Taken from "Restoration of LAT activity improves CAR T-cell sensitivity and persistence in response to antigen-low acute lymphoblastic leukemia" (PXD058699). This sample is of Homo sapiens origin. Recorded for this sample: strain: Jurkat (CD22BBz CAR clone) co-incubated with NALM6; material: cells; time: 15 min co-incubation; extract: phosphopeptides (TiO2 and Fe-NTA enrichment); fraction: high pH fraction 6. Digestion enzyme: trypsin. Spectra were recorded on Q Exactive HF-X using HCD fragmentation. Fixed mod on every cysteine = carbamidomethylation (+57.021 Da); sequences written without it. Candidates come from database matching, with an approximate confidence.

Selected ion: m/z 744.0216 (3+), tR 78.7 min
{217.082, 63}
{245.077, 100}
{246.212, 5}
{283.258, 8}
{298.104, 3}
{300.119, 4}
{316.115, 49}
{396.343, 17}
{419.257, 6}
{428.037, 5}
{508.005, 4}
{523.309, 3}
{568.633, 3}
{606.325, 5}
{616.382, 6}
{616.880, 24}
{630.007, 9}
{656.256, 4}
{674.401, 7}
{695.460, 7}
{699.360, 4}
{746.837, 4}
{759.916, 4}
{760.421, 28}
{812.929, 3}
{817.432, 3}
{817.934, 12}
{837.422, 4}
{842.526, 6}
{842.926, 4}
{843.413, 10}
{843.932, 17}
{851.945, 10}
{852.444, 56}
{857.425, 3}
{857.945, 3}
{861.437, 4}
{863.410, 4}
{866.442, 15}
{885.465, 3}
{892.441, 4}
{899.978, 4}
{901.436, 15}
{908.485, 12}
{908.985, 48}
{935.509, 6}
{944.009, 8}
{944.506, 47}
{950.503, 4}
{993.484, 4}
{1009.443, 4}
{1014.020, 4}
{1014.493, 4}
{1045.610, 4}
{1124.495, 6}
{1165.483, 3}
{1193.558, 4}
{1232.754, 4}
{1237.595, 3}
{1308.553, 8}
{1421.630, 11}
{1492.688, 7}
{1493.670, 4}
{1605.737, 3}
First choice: DEALS[Phospho]DGDDLR[Label:13C(6)]DFPSDLK[Label:2H(4)]K[Label:2H(4)] (99%)
PTMs: phosphorylation on S5, a heavy SILAC label on R11, a SILAC label on K18 and a SILAC label on K19 | Matched intensity: 68% | Backbone bonds with an ion: 11 of 18 | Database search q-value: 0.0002 | Protein's organism: Homo sapiens | Order not fixed by the main ion series: D1-E2, G7-D8, L10-D12, P14-D16
Peak labels: 217.082: a2, 245.077: b2, 246.212: internal-LK[Label:2H(4)], 283.258: y2, 298.104: b3-H2O, 300.119: internal-PSD, 316.115: b3, 396.343: y3, 616.880: y10 2+, 674.401: y11 2+, 695.460: y6, 760.421: y13 2+, 817.934: y14 2+, 842.526: y7, 852.444: y15-H3PO4 2+, 892.441: y15-H2O 2+, 901.436: y15 2+, 908.985: y16-H3PO4 2+, 944.506: y17-H3PO4 2+, 993.484: y17 2+, 1232.754: y10